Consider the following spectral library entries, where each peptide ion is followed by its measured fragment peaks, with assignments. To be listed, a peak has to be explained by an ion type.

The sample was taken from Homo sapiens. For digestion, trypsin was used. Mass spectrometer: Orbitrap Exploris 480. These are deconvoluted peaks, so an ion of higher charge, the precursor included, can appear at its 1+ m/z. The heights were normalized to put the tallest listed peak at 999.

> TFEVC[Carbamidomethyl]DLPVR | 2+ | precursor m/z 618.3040
```
[120.081, 323] [imm F]
[175.120, 133] [y1]
[221.128, 901] [a2]
[249.124, 432] [b2]
[371.240, 218] [y3]
[378.165, 290] [b3]
[484.326, 201] [y4]
[599.349, 168] [y5]
[759.381, 723] [y6]
[858.449, 796] [y7]
[987.493, 999] [y8]
```
Match probability: 0.90